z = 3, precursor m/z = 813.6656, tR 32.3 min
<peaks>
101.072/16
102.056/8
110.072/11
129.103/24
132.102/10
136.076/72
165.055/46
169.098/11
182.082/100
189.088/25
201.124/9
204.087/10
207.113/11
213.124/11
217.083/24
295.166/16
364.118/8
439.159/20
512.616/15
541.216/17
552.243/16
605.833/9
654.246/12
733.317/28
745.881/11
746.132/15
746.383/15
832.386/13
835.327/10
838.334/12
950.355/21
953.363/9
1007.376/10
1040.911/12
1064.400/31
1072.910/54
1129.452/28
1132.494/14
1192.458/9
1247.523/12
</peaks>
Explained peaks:
y1 +Y	182.082
y2 +L	295.166
y6	733.317
y7 +V	832.386
y10 +GDQ	1132.494
y11 +D	1247.523
b2 +SE	217.083
b3 +M[+15.9949]	364.118
b7	835.327
b8 +D	950.355
b9 +G	1007.376
b10 +G	1064.400
b11 +Q	1192.458
b12++ +D	654.246
b20++	1072.910
b21++ +L	1129.452
a2	189.088
int(GHED)	439.159
immonium Q	101.072
immonium E	102.056
immonium H	110.072
immonium Y	136.076
ID: SEM[+15.9949]ARDEDGGQDGDQVGHEDLY
Certainty: 99%
Modified residues: oxidation on M3; Calculated mass: 2437.9564 Da; Bonds covered: 12 of 21; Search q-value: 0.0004; Species: Mus musculus

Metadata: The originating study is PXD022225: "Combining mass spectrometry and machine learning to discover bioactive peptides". The sample was prepared from Mus musculus. Recorded for this sample: material: brain; strain: C57BL/KS; genotype: Lepr db/+; health: lean control; time: age 15 weeks. Prep note: protease digestion skipped. MS/MS fragmentation: HCD.